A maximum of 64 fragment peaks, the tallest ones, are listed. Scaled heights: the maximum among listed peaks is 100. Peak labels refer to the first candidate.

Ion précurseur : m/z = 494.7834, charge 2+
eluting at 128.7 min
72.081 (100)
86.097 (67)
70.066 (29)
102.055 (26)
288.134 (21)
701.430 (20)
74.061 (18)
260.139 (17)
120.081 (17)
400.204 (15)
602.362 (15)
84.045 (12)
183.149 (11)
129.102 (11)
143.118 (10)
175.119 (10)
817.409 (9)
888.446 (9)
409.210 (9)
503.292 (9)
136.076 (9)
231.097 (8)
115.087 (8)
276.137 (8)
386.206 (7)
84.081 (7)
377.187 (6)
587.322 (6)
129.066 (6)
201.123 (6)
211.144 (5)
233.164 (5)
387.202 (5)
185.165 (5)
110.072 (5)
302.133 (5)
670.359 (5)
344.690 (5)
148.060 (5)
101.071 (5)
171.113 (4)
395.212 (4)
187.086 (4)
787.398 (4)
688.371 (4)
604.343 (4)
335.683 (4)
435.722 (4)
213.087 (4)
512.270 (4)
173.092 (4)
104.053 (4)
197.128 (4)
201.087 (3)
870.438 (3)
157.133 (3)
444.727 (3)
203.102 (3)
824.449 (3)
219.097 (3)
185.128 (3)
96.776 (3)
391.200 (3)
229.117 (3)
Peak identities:
m/z 175.119: y1
m/z 503.292: y5
m/z 602.362: y6
m/z 701.430: y7
m/z 288.134: b2
m/z 387.202: b3
m/z 74.061: a1
m/z 260.139: a2
m/z 157.133: int. AI-CO
m/z 185.128: int. AI
m/z 72.081: immonium V
m/z 86.097: immonium L/I
Top hit: TWVVGSAIR - high
Modified residues: none | Molecular formula: C45H73N13O12 | Mass error: +2.1 ppm | Explained intensity: 45% | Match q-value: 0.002 | Peptide ends: one end was not made by the enzyme

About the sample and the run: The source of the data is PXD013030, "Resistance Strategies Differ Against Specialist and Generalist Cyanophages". Sample conditions: organism: Synechococcus; treatment: cyanophage infection. Digestion: trypsin. Note that the data were acquired on Q Exactive with HCD fragmentation.